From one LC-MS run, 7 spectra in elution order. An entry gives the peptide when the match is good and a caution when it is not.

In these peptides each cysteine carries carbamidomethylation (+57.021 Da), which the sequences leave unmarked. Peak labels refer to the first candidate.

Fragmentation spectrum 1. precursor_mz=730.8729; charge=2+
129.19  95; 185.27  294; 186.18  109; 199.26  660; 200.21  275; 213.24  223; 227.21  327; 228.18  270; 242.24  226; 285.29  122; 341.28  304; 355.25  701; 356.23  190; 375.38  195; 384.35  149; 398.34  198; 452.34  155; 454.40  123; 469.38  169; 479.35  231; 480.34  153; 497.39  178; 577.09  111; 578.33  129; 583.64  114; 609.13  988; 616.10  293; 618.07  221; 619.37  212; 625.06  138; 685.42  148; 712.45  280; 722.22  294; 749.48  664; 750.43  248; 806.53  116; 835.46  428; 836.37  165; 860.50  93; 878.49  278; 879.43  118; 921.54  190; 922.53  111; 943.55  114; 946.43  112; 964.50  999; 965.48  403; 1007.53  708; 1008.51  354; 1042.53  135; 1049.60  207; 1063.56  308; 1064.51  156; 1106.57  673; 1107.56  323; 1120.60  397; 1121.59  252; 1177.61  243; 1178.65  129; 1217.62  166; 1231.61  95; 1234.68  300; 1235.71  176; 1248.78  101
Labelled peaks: 749.48 y7+, 375.38 y7++, 878.49 y8+, 1007.53 y9+, 1106.57 y10+, 1234.68 y11+, 618.07 y11++, 227.21 b2+, 355.25 b3+, 454.40 b4+, 712.45 b6+, 129.19 y1-H2O+, 860.50 y8-H2O+, 1217.62 y11-NH3+, 199.26 a2+, 722.22 parent-H2O++, 356.23 b3+ 13C, 750.43 y7+ 13C, 879.43 y8+ 13C, 1008.51 y9+ 13C, 1107.56 y10+ 13C, 1235.71 y11+ 13C
Candidate peptides:
- LIQVEEPM(ox)AEASK | 0.40
- VLQAQDDIVNAM(ox)K | 0.05

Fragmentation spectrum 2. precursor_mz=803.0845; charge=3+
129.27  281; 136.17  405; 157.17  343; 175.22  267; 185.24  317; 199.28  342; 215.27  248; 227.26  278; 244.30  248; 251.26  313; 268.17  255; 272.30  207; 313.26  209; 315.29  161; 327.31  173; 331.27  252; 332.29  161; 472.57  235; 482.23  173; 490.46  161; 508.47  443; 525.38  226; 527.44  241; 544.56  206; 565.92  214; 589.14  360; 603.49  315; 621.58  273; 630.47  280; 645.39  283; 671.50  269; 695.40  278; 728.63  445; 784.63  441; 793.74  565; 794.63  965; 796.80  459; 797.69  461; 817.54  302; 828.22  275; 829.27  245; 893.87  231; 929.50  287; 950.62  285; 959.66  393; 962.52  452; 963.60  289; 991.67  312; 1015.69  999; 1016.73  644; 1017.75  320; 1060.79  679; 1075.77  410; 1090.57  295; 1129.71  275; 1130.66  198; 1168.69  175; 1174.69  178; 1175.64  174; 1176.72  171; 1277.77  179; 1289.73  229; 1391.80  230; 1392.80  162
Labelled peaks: 175.22 y1+, 603.49 y5+, 817.54 y7+, 1015.69 y9+, 508.47 y9++, 1129.71 y10+, 327.31 b3+, 962.52 b9+, 482.23 b9++, 1075.77 b10+, 589.14 b11++, 1277.77 b12+, 1391.80 b13+, 157.17 y1-H2O+, 272.30 y2-NH3+, 671.50 b6-H2O+, 630.47 b12-H2O++, 129.27 a1+, 796.80 parent-H2O+++, 963.60 b9+ 13C, 1016.73 y9+ 13C, 1130.66 y10+ 13C, 1392.80 b13+ 13C
Candidate peptides:
- RGLFQSDSALTTNPTTLSNINR as its M+1 isotope | 0.85

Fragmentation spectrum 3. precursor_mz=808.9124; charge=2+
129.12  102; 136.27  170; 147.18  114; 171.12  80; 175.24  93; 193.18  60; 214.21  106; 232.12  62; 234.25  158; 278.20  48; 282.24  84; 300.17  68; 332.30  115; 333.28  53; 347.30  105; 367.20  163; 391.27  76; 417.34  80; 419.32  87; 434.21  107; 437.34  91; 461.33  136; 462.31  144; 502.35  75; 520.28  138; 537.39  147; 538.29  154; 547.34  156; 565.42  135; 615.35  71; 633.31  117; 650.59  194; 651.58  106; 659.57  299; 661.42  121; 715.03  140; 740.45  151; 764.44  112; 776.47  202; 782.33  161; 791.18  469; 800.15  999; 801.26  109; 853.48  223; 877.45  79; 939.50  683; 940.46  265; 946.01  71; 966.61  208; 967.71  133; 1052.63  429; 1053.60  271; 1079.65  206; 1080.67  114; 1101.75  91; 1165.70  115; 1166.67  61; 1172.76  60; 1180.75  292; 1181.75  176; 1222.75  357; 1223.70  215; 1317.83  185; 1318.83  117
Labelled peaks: 147.18 y1+, 234.25 y2+, 347.30 y3+, 462.31 y4+, 740.45 y6+, 853.48 y7+, 966.61 y8+, 1079.65 y9+, 1180.75 y10+, 1317.83 y11+, 659.57 y11++, 300.17 b2+, 437.34 b3+, 538.29 b4+, 764.44 b6+, 877.45 b7+, 129.12 y1-H2O+, 282.24 b2-H2O+, 419.32 b3-H2O+, 520.28 b4-H2O+, 633.31 b5-H2O+, 800.15 parent-H2O++, 136.27 imm(Y), 967.71 y8+ 13C, 1080.67 y9+ 13C, 1181.75 y10+ 13C, 1318.83 y11+ 13C
Candidate peptides:
- (ac)-EQHTLIIYDDLSK | 0.60

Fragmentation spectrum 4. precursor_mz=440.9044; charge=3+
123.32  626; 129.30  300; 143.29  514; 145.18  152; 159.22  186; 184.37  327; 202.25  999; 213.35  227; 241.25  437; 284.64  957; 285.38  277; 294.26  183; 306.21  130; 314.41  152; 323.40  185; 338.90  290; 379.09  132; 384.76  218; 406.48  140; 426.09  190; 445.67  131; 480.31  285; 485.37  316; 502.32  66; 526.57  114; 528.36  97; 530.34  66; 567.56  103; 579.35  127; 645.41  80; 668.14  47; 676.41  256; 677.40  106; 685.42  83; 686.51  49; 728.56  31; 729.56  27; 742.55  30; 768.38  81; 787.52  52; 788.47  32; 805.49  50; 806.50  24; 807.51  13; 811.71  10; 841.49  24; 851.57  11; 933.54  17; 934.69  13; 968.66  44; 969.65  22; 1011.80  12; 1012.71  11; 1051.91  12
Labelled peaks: 294.26 y2+, 480.31 y3+, 579.35 y4+, 676.41 y5+, 338.90 y5++, 805.49 y6+, 933.54 y7+, 241.25 b2+, 645.41 b5+, 323.40 b5++, 742.55 b6+, 841.49 b7+, 787.52 y6-H2O+, 314.41 b5-H2O++, 159.22 imm(W), 677.40 y5+ 13C, 806.50 y6+ 13C
Candidate peptides:
- (+26)-VDFKEPVWFK | 0.85

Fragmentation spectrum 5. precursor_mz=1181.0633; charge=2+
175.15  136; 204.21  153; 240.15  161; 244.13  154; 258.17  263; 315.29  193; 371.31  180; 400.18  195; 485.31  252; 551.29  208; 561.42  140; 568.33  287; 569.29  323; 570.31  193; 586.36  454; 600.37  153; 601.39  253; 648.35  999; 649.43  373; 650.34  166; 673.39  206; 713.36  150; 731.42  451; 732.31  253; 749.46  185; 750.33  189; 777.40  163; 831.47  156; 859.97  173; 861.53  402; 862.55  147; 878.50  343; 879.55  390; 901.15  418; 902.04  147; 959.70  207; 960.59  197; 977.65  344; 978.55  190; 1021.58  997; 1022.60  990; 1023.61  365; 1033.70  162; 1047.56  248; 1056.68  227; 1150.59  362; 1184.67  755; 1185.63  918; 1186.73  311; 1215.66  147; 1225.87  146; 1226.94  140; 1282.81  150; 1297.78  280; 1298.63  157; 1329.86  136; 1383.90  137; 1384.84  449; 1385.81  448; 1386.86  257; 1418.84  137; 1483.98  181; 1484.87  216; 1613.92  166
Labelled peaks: 551.29 y5+, 648.35 y6+, 777.40 y7+, 1021.58 y9+, 1184.67 y10+, 1297.78 y11+, 1384.84 y12+, 1483.98 y13+, 258.17 b2+, 371.31 b3+, 485.31 b4+, 586.36 b5+, 749.46 b6+, 878.50 b7+, 977.65 b8+, 240.15 b2-H2O+, 568.33 b5-H2O+, 569.29 b5-NH3+, 731.42 b6-H2O+, 861.53 b7-NH3+, 1047.56 b9-NH3+, 649.43 y6+ 13C, 732.31 b6-H2O+ 13C, 862.55 b7-NH3+ 13C, 978.55 b8+ 13C, 1298.63 y11+ 13C, 1385.81 y12+ 13C
Candidate peptides:
- (ac)-TNLNTYEVSIYPFEPSTDTK | 0.70

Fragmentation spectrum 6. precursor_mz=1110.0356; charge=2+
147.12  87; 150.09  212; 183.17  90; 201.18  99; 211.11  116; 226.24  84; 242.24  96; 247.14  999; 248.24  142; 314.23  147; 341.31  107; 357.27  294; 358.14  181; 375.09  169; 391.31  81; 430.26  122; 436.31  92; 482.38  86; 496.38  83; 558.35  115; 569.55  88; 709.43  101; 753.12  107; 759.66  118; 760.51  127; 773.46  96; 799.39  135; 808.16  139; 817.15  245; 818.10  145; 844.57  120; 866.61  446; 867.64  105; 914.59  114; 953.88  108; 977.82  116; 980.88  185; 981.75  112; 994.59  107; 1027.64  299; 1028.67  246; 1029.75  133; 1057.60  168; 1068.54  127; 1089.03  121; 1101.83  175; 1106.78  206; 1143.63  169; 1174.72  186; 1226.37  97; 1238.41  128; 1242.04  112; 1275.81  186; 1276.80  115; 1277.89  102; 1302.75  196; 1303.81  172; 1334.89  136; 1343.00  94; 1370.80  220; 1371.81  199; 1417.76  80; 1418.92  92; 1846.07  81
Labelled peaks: 150.09 y1+, 247.14 y2+, 375.09 y3+, 1418.92 y13+, 914.59 b8+, 1027.64 b9+, 1174.72 b10+, 1302.75 b12+, 1417.76 b13+, 709.43 b13++, 817.15 b15++, 866.61 b16++, 357.27 y3-H2O+, 183.17 b2-NH3+, 773.46 a7+, 1028.67 b9+ 13C, 1303.81 b12+ 13C
Candidate peptides:
- AQEMFGHLLFGADTNVIQPM | 0.99

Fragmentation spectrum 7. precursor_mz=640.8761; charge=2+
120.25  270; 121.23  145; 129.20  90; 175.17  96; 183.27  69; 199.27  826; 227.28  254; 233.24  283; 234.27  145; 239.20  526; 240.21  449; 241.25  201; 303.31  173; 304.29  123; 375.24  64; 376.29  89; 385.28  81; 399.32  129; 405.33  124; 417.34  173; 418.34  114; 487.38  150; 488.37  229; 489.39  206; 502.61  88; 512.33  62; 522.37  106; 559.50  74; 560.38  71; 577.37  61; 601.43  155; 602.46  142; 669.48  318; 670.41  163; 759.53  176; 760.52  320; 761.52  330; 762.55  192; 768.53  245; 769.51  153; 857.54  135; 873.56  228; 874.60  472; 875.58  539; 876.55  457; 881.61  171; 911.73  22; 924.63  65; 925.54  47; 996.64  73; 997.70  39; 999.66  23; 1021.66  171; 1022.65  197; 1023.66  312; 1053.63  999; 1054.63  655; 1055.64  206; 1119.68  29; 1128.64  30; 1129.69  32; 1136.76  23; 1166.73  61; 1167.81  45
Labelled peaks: 175.17 y1+, 522.37 y4+, 669.48 y5+, 768.53 y6+, 881.61 y7+, 996.64 y8+, 1053.63 y9+, 1166.73 y10+, 227.28 b2+, 399.32 b4+, 512.33 b5+, 857.54 b8+, 405.33 y3-H2O+, 199.27 a2+, 120.25 imm(F), 670.41 y5+ 13C, 769.51 y6+ 13C, 997.70 y8+ 13C, 1054.63 y9+ 13C, 1167.81 y10+ 13C
Candidate peptides:
- LIGDLVFVFTR as its M+1 isotope | 0.99

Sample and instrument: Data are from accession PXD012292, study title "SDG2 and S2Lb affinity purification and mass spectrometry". The sample was taken from Arabidopsis thaliana. Affinity purification-mass spectrometry was used to identify proteins interacting with the Arabidopsis histone H3K4 methyltransferase SDG2 and the COMPASS-like subunit S2Lb. Immunoprecipitates from myc-SDG2 and S2Lb-GFP expressing seedlings were compared with wild-type seedling controls across biological replicates. The sample: material: seedlings; time: 10 days old. Proteolysis: trypsin. The instrument used was Orbitrap Fusion. Fragment masses are of low resolution, good to about 0.5 m/z.